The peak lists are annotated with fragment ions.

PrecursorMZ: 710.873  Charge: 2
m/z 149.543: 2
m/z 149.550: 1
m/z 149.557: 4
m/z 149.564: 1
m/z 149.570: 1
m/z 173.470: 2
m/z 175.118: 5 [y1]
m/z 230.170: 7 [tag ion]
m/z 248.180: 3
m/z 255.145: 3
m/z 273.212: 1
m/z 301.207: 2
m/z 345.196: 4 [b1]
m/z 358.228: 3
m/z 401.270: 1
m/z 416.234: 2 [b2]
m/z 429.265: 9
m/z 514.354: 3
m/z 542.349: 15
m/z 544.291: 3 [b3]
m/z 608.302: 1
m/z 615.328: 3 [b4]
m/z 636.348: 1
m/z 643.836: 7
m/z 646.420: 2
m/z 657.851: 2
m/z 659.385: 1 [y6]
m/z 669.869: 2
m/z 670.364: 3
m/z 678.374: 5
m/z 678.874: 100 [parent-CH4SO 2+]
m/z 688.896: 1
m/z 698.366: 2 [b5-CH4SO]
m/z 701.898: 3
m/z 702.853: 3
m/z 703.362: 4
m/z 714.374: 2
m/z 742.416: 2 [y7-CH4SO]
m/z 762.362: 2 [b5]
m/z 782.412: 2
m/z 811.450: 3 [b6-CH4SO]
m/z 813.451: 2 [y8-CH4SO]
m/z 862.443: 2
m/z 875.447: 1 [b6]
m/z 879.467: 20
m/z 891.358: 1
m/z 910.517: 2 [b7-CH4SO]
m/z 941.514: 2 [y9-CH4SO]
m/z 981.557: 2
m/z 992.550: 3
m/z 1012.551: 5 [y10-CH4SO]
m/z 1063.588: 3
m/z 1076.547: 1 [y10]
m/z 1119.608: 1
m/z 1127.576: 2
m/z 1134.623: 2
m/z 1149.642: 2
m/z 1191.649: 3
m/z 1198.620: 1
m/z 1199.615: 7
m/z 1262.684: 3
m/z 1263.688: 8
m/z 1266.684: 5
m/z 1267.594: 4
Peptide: (tmt)-DAQAM(ox)LVNSAR 90%
Molecular formula: C55[13C]4H102N17[15N]O20S
Calculated monoisotopic mass: 1419.7343 Da
Matched intensity: 48%
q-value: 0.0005
Protein: FAD-dependent oxidoreductase 2 FAD-binding domain-containing protein (CTHT_0020680, G0S3E1)
Residues: 452-462
Likely co-fragmented peptide: (tmt)-GAALPPSTGPAPR/2 at m/z 710.91, with b2 358.23, b3 429.27, b4 542.35, y8 782.41, y9 879.47, b9 981.56, y10 992.55, y11 1063.59, y12 1134.62, b11 1149.64

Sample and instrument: Organism of origin: Thermochaetoides thermophila. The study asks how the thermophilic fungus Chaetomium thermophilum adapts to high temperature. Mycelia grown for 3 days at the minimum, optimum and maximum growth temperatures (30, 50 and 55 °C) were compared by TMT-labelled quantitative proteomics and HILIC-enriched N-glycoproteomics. Recorded for this sample: strain: CGMCC 3.17990; material: mycelium; medium: CCM medium; time: 3 days growth; temperature: 30, 50 and 55 °C mixed in one TMT set; fraction: 16. Enzyme used for proteolysis: trypsin. Fragmentation: HCD; instrument: Q Exactive Plus.